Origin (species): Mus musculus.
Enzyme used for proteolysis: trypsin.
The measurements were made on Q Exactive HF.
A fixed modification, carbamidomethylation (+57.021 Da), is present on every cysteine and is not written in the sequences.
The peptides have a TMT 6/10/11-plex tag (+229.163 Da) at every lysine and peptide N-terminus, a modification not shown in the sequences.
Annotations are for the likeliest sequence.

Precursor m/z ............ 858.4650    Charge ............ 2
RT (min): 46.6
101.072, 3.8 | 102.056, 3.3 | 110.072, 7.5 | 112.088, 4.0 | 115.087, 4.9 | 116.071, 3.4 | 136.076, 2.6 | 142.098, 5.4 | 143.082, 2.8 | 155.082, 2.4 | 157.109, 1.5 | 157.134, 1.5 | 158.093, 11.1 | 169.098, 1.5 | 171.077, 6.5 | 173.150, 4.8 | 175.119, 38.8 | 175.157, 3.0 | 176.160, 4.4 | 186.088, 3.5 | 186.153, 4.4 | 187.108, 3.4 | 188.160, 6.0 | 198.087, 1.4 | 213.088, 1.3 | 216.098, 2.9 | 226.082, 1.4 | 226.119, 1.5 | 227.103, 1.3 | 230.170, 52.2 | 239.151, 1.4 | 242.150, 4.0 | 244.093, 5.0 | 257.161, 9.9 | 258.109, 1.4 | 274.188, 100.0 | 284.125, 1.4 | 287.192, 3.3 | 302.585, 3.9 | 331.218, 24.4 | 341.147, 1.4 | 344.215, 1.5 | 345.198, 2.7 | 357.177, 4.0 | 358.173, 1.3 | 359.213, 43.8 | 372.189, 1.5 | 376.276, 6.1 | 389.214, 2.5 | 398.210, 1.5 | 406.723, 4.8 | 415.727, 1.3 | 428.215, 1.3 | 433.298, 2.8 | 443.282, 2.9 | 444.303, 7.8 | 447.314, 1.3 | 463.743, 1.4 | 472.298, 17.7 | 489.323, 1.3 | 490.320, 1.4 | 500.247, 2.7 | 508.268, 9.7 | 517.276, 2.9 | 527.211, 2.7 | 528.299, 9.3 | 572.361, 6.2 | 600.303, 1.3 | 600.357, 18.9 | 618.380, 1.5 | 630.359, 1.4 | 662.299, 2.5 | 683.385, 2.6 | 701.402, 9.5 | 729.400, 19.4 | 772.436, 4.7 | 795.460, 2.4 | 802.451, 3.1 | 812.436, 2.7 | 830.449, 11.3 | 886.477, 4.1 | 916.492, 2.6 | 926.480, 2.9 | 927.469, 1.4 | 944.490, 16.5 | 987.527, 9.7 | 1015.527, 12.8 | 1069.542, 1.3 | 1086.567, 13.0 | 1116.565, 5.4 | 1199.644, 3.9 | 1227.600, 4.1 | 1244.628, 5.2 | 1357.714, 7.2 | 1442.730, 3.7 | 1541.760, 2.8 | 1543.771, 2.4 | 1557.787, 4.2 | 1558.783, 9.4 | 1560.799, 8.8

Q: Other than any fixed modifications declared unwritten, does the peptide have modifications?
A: The answer is no.

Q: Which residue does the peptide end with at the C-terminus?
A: Arginine [R].

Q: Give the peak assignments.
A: imm(Q) 101.072 | imm(E) 102.056 | imm(R-NH3) 112.088 | int AA-CO 115.087 | int AA 143.082 | y1-H2O 157.109 | y1-NH3 158.093 | y1 175.119 | int NA 186.088 | int TN-H2O 198.087 | int TN 216.098 | cleaved tag 230.170 | int LQ 242.150 | int QD 244.093 | y2-NH3 257.161 | int QE 258.109 | y2 274.188 | a1 331.218 | int LQD 357.177 | int TNAA 358.173 | b1 359.213 | y3-NH3 372.189 | y3 389.214 | int ALQD 428.215 | a2 444.303 | b2 472.298 | y4-NH3 500.247 | y4 517.276 | a3 572.361 | b3 600.357 | y5 630.359 | y6-H2O 683.385 | y6 701.402 | b4 729.400 | y7 772.436 | a5 802.451 | b5-H2O 812.436 | b5 830.449 | y8 886.477 | a6 916.492 | b6-H2O 926.480 | b6-NH3 927.469 | b6 944.490 | y9 987.527 | b7 1015.527 | b8-NH3 1069.542 | b8 1086.567 | y10 1116.565 | b9 1199.644 | y11-NH3 1227.600 | y11 1244.628 | y12 1357.714 | b11 1442.730

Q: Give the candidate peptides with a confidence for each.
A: ELQETNAALQDVR
Match confidence: 0.99
Close rivals: n/a

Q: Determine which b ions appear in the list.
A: b1, b2, b3, b4, b5, b6, b7, b8, b9 and b11.